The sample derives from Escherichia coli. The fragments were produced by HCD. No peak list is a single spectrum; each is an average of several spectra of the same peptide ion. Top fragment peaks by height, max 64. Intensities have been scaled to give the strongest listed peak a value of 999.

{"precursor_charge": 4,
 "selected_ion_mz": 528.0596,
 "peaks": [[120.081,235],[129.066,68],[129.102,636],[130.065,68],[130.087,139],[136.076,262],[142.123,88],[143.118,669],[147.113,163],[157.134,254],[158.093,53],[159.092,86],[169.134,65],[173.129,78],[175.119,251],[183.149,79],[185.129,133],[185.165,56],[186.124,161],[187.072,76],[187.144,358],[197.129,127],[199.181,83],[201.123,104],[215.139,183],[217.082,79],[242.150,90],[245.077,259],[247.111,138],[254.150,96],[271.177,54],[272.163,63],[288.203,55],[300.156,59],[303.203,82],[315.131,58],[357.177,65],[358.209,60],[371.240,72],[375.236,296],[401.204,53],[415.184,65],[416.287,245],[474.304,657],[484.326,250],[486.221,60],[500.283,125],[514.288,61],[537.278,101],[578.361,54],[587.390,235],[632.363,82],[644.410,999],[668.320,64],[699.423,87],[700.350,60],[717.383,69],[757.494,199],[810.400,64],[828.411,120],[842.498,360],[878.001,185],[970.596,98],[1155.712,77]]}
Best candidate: IAGIDEILEGKKPITDLGVK (0.99)
Modifications: none; Elemental formula: C95H165N23O30; Calculated monoisotopic mass: 2108.2093 Da; Backbone bonds with an ion: 11 of 19; From protein: Periplasmic oligopeptide-binding protein OppA (oppA, P23843); Order taken from the database: I1-A2, D5-I7, L8-E9, G10-K11, P13-I14, T15-D16, G18-V19
Peaks accounted for: y1-18 129.102; y1-17 130.087; y1 147.113; a2 157.134; b2 185.129; b3 242.150; int(LEG) 300.156; y3 303.203; int(AGID) 357.177; int(GIDE) 415.184; y4 416.287; y5-17 514.288; y11^2 578.361; y6 632.363; y13^2 699.423; y8 842.498; y16^2 878.001; y9 970.596; y11 1155.712